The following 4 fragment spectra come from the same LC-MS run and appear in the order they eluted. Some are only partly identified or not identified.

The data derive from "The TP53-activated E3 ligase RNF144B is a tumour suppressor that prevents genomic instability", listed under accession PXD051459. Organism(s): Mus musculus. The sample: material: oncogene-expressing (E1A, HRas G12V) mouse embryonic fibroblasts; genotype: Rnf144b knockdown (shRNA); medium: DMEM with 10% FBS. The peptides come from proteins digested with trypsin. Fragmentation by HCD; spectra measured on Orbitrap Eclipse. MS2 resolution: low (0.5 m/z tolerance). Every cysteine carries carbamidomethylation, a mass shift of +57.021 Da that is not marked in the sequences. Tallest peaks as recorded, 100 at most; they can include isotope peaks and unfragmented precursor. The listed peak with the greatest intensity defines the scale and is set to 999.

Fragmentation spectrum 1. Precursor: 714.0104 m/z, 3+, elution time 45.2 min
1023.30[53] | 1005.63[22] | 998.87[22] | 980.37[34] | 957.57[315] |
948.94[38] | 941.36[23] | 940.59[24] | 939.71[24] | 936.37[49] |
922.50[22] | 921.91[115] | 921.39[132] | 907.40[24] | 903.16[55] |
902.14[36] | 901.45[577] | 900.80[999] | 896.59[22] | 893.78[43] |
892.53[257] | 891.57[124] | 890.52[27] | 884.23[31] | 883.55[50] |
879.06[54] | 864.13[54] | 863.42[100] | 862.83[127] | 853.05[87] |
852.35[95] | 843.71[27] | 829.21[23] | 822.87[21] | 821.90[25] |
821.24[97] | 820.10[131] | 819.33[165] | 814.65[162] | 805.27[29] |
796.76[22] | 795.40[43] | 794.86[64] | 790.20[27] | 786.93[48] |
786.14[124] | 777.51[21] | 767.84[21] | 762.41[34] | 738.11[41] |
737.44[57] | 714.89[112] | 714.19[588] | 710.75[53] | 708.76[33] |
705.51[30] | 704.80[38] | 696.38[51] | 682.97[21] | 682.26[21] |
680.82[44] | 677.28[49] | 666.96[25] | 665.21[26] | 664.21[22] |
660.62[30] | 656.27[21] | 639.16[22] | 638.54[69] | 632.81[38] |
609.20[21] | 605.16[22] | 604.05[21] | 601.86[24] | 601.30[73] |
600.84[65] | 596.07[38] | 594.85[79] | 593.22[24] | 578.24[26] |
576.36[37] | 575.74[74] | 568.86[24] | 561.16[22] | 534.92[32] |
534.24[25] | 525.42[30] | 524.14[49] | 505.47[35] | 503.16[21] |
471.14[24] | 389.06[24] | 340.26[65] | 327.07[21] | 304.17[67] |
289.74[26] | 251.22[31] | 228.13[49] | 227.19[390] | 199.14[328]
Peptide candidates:
- ILLPNNN[+0.9840]HVTSDTGETEER | low
- ILLPN[+0.9840]NNHVTSDTGETEER | very low
- ILLPNN[+0.9840]NHVTSDTGETEER | very low
The fragments leave the site open.
Peak assignments, assuming the first: 304.17 is y2 +ER; 936.37 is y8; 852.35 is y15^2; 900.80 is y16^2 +P; 957.57 is y17^2 +L; 227.19 is b2 +IL; 340.26 is b3 +L; 199.14 is a2

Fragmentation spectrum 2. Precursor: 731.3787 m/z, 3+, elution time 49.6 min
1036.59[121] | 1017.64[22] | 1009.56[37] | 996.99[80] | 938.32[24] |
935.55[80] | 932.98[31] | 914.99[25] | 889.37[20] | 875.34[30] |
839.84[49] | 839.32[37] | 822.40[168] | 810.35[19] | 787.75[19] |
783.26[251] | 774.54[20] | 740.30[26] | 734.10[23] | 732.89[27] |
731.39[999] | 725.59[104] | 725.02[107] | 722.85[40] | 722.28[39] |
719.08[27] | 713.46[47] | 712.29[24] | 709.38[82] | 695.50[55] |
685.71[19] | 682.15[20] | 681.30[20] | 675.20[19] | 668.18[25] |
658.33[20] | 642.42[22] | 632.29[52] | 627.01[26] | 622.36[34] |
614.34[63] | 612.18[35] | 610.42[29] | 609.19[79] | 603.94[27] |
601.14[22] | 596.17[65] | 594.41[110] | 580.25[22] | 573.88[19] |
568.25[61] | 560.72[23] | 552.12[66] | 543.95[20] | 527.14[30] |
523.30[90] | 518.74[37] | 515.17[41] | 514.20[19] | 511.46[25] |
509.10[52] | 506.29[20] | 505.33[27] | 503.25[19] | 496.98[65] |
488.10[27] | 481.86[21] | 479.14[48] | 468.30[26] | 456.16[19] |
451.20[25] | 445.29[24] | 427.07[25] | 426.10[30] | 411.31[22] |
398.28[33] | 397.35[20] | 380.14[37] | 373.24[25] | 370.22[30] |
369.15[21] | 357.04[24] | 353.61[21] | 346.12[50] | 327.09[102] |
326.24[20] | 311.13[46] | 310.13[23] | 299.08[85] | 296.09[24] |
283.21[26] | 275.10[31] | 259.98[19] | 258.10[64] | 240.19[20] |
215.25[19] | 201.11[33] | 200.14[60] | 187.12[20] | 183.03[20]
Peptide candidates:
- Q[+0.9840]AGASVLPVETEAQEHVVAQK | very low
- QAGASVLPVETEAQ[+0.9840]EHVVAQK | very low
The fragments leave the site open.
Peak assignments, assuming the first: 275.10 is y2 +QK; 346.12 is y3 +A; 445.29 is y4 +V; 681.30 is y6 +HV; 810.35 is y7 +E; 938.32 is y8 +Q; 1009.56 is y9 +A; 783.26 is y14^2; 839.32 is y15^2 +L; 996.99 is y19^2; 515.17 is b6; 183.03 is b2-H2O; 240.19 is b3-H2O; 311.13 is b4-H2O

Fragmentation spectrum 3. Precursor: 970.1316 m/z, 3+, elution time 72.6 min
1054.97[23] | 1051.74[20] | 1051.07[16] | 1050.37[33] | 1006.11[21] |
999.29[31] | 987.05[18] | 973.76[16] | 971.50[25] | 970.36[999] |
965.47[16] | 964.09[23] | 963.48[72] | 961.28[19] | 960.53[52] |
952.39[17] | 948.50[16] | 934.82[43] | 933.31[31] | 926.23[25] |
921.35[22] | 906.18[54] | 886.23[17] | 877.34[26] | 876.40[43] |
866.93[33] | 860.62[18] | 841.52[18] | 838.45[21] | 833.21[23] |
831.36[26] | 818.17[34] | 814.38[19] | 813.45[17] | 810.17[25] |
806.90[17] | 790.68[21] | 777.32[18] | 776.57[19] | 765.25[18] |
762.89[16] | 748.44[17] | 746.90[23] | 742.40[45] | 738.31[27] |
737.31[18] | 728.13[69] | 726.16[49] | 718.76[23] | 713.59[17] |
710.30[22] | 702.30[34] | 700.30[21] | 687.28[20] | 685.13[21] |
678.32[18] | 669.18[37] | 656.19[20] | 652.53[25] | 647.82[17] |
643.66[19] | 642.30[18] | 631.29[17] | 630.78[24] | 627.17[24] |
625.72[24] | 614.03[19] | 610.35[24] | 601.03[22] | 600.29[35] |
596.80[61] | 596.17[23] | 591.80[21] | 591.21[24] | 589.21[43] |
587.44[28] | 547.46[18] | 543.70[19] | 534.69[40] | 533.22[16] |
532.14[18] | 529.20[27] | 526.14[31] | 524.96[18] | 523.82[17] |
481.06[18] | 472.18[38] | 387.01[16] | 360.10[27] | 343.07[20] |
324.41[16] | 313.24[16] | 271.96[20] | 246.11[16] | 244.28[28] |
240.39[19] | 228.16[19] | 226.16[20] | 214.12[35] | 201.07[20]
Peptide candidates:
- PGTMAAASSGPASLSSVASSPMSSSLGTAGQR | high
Peak assignments: 360.10 is y3 +GQR; 532.14 is y5 +TA; 589.21 is y6 +G; 702.30 is y7 +L; 876.40 is y9 +SS; 963.48 is y10 +S; 529.20 is b6; 600.29 is b7 +A; 687.28 is b8 +S; 831.36 is b10 +SG; 737.31 is b17^2; 343.07 is y3-NH3; 228.16 is a3; 964.09 is precursor-H2O^3; 877.34 is y9 isotope

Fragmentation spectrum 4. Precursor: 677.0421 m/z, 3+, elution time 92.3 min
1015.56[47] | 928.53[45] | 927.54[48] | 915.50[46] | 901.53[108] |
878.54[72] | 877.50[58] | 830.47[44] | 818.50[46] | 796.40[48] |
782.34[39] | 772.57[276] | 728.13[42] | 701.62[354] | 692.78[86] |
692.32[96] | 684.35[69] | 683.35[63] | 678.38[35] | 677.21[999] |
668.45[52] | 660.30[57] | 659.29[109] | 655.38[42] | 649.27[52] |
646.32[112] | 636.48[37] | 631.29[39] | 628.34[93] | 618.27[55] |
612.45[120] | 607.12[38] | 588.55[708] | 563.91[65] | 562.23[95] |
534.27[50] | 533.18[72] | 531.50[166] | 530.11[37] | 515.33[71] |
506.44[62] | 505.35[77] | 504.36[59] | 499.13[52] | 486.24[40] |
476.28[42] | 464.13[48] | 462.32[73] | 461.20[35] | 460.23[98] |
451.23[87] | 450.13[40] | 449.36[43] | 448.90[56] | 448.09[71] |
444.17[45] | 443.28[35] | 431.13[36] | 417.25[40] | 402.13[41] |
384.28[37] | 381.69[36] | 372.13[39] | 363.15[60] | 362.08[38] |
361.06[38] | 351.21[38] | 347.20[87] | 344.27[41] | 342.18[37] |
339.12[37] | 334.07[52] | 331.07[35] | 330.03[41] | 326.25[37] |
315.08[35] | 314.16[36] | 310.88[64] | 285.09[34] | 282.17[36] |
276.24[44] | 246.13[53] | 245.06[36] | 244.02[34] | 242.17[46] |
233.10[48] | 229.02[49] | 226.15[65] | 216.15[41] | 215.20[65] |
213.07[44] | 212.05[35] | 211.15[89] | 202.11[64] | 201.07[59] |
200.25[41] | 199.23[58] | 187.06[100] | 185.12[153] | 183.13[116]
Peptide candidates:
- LQKEIEALQARMSALEAK | low
- EITAGCGVLLIEAKIPESK via the M+1 peak | very low
Different peptides fit this precursor.
Peak assignments, assuming the first: 347.20 is y3 +EAK; 460.23 is y4 +L; 531.50 is y5 +A; 618.27 is y6 +S; 242.17 is b2 +LQ; 612.45 is b5 +KEI; 201.07 is y2-NH3; 461.20 is y4 isotope